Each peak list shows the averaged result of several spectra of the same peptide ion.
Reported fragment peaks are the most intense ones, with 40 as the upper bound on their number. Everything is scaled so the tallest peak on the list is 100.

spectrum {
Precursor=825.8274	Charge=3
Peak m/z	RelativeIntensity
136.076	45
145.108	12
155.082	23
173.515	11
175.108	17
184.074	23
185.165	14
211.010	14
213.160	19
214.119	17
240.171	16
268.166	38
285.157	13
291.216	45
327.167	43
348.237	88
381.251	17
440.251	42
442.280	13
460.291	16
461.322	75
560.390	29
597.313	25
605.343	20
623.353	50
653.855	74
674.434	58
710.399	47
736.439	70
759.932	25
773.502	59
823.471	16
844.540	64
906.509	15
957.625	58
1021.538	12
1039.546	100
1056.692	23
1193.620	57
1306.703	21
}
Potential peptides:
- [iTRAQ4plex]-TITYISTDPGLLVLAVNVLGK[iTRAQ4plex], 0.99
Mods: an iTRAQ 4-plex tag on the N-terminus and an iTRAQ 4-plex tag on K21 | Chemical formula: C109[13C]6H195N25[15N]2O32 | Calculated monoisotopic mass: 2474.4603 Da | Matched intensity: 76% | Residues whose order the peaks leave open: T1-T3, T7-D8, P9-G10
Fragment annotation:
- 136.076: Y immonium
- 145.108: intact tag
- 155.082: int(PG)
- 185.165: int(LV-CO)
- 213.160: int(LV)
- 214.119: int(VN)
- 268.166: int(PGL)
- 285.157: int(AVN)
- 291.216: y1+
- 348.237: y2+
- 381.251: int(PGLL)
- 442.280: b3-H2O+
- 460.291: b3+
- 461.322: y3+
- 560.390: y4+
- 605.343: b4-H2O+
- 623.353: b4+
- 674.434: y5+
- 736.439: b5+
- 773.502: y6+
- 823.471: b6+
- 844.540: y7+
- 906.509: b7-H2O+
- 957.625: y8+
- 1021.538: b8-H2O+
- 1039.546: b8+
- 1056.692: y9+
- 1193.620: b10+
- 1306.703: b11+

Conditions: Derived from Plasmodium falciparum. Method used for fragmentation: HCD.